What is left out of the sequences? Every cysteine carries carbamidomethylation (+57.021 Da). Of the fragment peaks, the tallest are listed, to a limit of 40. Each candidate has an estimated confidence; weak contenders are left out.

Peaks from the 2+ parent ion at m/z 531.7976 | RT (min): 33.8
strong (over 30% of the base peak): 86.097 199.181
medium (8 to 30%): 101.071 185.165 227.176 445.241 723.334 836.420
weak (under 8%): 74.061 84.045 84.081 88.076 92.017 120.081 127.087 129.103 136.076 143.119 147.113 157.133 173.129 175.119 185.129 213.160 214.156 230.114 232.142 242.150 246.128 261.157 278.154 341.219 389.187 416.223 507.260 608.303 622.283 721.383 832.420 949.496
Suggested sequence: ILITDTQMK 99%
Elemental formula: C46H83N11O15S
Precursor error: +1.5 ppm
Explained intensity: 69%
Backbone bonds with an ion: 7 of 8
Measured neutral mass: 1061.581 Da
Fragment matches: 74.061 Imm-T; 84.045 Imm-Q-NH3; 84.081 Imm-K-NH3; 86.097 Imm-L/I; 101.071 Imm-Q; 129.103 y1-H2O; 147.113 y1; 199.181 a2; 227.176 b2; 230.114 TQ internal; 278.154 y2; 389.187 y3-NH3; 507.260 y4; 622.283 y5; 723.334 y6; 836.420 y7; 949.496 y8

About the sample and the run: Species of origin: Sus scrofa domesticus. Decellularized porcine heart extracellular matrix (HEM) hydrogel, used as a scaffold for engineered human cardiac tissues, was profiled by bottom-up proteomics. The design tests reproducibility across production batches from one donor (A#1–A#3) and across different donor hearts (A, B, C). Cleavage enzyme: trypsin. The peptide ions were fragmented by HCD; the mass spectrometer was Q Exactive HF.